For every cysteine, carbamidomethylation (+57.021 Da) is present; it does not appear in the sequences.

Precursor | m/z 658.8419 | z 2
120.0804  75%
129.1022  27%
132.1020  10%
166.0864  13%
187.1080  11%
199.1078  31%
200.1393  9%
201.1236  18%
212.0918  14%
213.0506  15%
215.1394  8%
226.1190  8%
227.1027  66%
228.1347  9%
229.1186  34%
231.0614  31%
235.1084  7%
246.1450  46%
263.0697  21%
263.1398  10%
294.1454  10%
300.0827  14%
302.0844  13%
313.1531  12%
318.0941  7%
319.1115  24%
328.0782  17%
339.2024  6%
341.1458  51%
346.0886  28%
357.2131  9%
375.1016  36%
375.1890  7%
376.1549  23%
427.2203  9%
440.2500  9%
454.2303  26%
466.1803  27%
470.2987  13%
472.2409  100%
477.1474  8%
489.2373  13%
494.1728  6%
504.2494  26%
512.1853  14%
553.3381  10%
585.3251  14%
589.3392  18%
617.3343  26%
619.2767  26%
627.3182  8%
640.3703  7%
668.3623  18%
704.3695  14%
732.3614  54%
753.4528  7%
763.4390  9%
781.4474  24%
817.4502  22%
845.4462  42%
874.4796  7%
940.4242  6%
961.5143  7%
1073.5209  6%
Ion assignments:
mz,ion
132.10,y1
246.15,y2
375.19,y3
585.33,y5
229.12,b2
357.21,b3
472.24,b4
619.28,b5
732.36,b6
845.45,b7
228.13,y2-H2O
781.45,y7-CH4SO
339.20,b3-H2O
454.23,b4-H2O
668.36,b6-CH4SO
201.12,a2
704.37,a6
817.45,a7
341.15,int. PEN
376.15,int. DM(+15.99)I
489.24,int. DM(+15.99)II
504.25,int. LKDM(+15.99)
Best match: DLKDM(+15.99)IIPENL 0.99
PTMs: oxidation on M5 | Chemical formula: C57H97N13O20S | Calculated monoisotopic mass: 1315.6694 Da | Precursor mass error: -0.1 ppm | Backbone bonds with an ion: 9 of 10 | Protein match: DUF1248 domain-containing protein (CELE_F36D3.16, H9G316) | Protein's organism: Caenorhabditis elegans

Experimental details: Biological source: Caenorhabditis elegans. The sample: strain: syp-4::ha(ie29); gfp::cosa-1(meIs8); genotype: HA-tagged SYP-4, GFP-tagged COSA-1; material: meiotic nuclei from germline; time: young adult (48 hours after L1); medium: peptone-enriched nematode growth medium with E. coli OP50; treatment: bait: anti-HA antibody (SYP-4::HA); extract: anti-HA immunoprecipitation, in-gel digestion. enzyme=chymotrypsin.